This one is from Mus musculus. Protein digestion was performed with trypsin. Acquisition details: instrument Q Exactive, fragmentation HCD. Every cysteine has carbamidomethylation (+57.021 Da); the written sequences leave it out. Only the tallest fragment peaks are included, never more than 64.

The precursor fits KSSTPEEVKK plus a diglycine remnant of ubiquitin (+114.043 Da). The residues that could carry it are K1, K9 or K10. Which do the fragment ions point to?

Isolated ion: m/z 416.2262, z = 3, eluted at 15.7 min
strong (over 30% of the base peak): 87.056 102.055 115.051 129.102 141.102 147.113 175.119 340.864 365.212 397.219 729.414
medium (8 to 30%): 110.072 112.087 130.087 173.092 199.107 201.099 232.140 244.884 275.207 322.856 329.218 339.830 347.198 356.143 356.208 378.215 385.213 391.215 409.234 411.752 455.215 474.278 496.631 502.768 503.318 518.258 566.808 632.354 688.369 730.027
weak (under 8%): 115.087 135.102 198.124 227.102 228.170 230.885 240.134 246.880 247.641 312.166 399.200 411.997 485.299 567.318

The ion evidence from y6^2+ at 365.212, y5 at 632.354 and y6 at 729.414 matches a modified K1 and not a modification on K9. Ion evidence (y1 at 147.113, y6^2+ at 365.212 and y6 at 729.414) fits K1, not K10. site: K1 | peptide: K[+114.0429]SSTPEEVKK.

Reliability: 0.99
Annotated peaks:
* 102.055 = imm. E
* 129.102 = y1-18
* 130.087 = y1-17
* 147.113 = y1
* 275.207 = y2
* 312.166 = b2-18
* 356.143 = internal-PEE
* 356.208 = y6-18^2+
* 365.212 = y6^2+
* 399.200 = b3-18
* 455.215 = internal-PEEV
* 485.299 = y4-18
* 502.768 = y9^2+
* 503.318 = y4
* 518.258 = b4
* 632.354 = y5
* 729.414 = y6